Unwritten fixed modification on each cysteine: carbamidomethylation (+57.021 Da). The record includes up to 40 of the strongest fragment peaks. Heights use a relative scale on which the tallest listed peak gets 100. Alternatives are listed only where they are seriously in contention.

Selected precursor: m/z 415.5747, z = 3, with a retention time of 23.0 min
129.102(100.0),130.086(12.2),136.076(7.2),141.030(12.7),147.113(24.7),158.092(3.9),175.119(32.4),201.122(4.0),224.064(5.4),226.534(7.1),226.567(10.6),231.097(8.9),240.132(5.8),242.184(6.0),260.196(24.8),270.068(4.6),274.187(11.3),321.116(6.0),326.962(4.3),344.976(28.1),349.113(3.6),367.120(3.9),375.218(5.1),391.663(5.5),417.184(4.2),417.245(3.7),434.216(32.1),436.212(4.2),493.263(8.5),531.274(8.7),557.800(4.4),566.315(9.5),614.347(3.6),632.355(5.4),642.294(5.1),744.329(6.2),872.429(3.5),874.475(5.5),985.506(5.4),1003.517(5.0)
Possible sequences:
- LKEELEKDLK: very high
Modified residues: none; Monoisotopic mass: 1243.7024 Da; Mass error: -0.1 ppm; Explained intensity: 49%; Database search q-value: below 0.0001; Protein's organism: Fervidobacterium pennivorans; Observed mass: 1243.702 Da
Labelled peaks: 129.102 (y1-H2O); 130.086 (y1-NH3); 147.113 (y1); 242.184 (b2); 260.196 (y2); 375.218 (y3); 493.263 (b8++); 557.800 (y9-NH3++); 566.315 (y9++); 614.347 (y5-H2O); 632.355 (y5); 874.475 (y7); 985.506 (b8); 1003.517 (y8)

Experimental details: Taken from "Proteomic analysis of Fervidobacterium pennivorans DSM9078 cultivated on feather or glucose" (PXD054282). Material from Fervidobacterium pennivorans DSM 9078 was analysed. Proteins were extracted by bead-beating, briefly run into SDS-PAGE as a single band, alkylated and digested with trypsin. Peptides were analysed on an Orbitrap Exploris 480 in data-dependent mode and quantified by spectral counting. Experimental condition: strain: DSM 9078; genome: CP003260. The digestion used trypsin. Data acquired on Orbitrap Exploris 480.